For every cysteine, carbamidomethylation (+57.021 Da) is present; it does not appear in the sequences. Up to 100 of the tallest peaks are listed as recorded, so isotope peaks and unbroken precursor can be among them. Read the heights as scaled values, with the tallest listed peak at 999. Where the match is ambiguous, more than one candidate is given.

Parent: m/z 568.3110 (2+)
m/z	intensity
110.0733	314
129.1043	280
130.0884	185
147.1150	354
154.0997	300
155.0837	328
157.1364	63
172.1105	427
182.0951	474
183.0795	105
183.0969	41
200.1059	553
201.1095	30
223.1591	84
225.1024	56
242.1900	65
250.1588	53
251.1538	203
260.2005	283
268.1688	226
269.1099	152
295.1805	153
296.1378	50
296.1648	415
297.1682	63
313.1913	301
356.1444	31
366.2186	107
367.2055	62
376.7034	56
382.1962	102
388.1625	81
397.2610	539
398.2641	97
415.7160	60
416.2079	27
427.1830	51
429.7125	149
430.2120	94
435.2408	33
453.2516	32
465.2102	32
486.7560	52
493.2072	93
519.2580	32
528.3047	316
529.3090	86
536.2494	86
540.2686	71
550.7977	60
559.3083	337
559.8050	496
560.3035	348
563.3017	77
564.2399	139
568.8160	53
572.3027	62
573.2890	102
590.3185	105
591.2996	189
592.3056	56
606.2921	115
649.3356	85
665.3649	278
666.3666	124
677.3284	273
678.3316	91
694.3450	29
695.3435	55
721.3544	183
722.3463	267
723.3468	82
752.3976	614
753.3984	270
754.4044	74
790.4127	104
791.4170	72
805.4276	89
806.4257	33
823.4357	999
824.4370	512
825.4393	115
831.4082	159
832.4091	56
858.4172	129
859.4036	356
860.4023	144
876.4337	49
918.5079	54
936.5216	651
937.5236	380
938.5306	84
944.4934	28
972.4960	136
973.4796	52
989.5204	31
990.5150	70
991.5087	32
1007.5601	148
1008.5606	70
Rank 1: QAIASHMHLK
Conf.: firm, 99%
Could also be: -
Modifications: none
Theoretical neutral mass: 1134.5968 Da
Error: +9.4 ppm
Protein match: Protein Wnt-3a (WNT3A, P56704)
Position in protein: 193-202
Observed mass: 1134.607 Da
Peak identities:
| m/z | ion |
|---|---|
| 110.0733 | immonium H |
| 129.1043 | y1-H2O |
| 130.0884 | y1-NH3 |
| 147.1150 | y1 |
| 172.1105 | a2 |
| 182.0951 | b2-H2O |
| 183.0795 | b2-NH3 |
| 183.0969 | b2-H2O iso1 |
| 200.1059 | b2 |
| 201.1095 | b2 iso1 |
| 223.1591 | internal HL-CO |
| 225.1024 | internal SH |
| 242.1900 | y2-H2O |
| 251.1538 | internal HL |
| 260.2005 | y2 |
| 269.1099 | internal HM |
| 295.1805 | b3-H2O |
| 296.1378 | internal ASH |
| 296.1648 | b3-NH3 |
| 297.1682 | b3-NH3 iso1 |
| 313.1913 | b3 |
| 356.1444 | internal SHM |
| 366.2186 | b4-H2O |
| 367.2055 | b4-NH3 |
| 376.7034 | y6++ |
| 382.1962 | internal MHL |
| 397.2610 | y3 |
| 398.2641 | y3 iso1 |
| 427.1830 | internal ASHM |
| 429.7125 | b8-H2O++ |
| 430.2120 | b8-H2O++ iso1 |
| 453.2516 | b5-H2O |
| 493.2072 | internal SHMH |
| 519.2580 | internal HMHL |
| 528.3047 | y4 |
| 529.3090 | y4 iso1 |
| 559.3083 | prec-H2O++ |
| 559.8050 | prec-NH3++ |
| 560.3035 | prec-NH3++ iso1 |
| 590.3185 | b6-H2O |
| 591.2996 | b6-NH3 |
| 592.3056 | b6-NH3 iso1 |
| 665.3649 | y5 |
| 666.3666 | y5 iso1 |
| 721.3544 | b7-H2O |
| 722.3463 | b7-NH3 |
| 723.3468 | b7-NH3 iso1 |
| 752.3976 | y6 |
| 753.3984 | y6 iso1 |
| 754.4044 | y6 iso2 |
| 805.4276 | y7-H2O |
| 806.4257 | y7-H2O iso1 |
| 823.4357 | y7 |
| 824.4370 | y7 iso1 |
| 825.4393 | y7 iso2 |
| 858.4172 | b8-H2O |
| 859.4036 | b8-NH3 |
| 860.4023 | b8-NH3 iso1 |
| 876.4337 | b8 |
| 918.5079 | y8-H2O |
| 936.5216 | y8 |
| 937.5236 | y8 iso1 |
| 938.5306 | y8 iso2 |
| 989.5204 | b9 |
| 1007.5601 | y9 |
| 1008.5606 | y9 iso1 |

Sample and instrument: Sample origin: Homo sapiens. Enzyme used for proteolysis: trypsin. Fragmentation | HCD.